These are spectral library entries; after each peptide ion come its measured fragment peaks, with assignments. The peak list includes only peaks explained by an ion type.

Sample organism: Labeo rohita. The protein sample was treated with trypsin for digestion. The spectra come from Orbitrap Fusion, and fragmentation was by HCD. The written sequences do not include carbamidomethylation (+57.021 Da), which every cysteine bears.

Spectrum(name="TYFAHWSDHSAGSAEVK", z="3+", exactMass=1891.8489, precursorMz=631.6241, ions=[(1273.57,12,"y12"),(1087.50,9,"y11"),(824.34,10,"b15++"),(815.37,35,"y15++ 13C"),(814.87,31,"y15++"),(806.36,13,"b6"),(748.38,22,"y8"),(741.34,16,"y14++"),(705.82,21,"y13++"),(661.34,10,"y7"),(637.29,14,"y12++"),(590.31,10,"y6"),(412.18,13,"b3"),(356.17,13,"internal FAH"),(265.12,32,"b2"),(246.18,32,"y2"),(237.12,100,"a2"),(209.10,9,"internal AH"),(147.11,24,"y1"),(136.07,10,"imm(Y)"),(130.08,14,"y1-NH3"),(129.10,23,"y1-H2O"),(120.08,11,"imm(F)"),(110.07,23,"imm(H)")])
Confidence: very high, 99%

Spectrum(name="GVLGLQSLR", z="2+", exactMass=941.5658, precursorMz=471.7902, ions=[(786.48,50,"y7"),(673.39,100,"y6"),(616.37,19,"y5"),(503.29,31,"y4"),(393.74,7,"y7++"),(375.23,16,"y3"),(175.12,28,"y1"),(158.09,6,"y1-NH3"),(157.10,14,"b2"),(129.10,61,"a2")])
Confidence: very high, 99%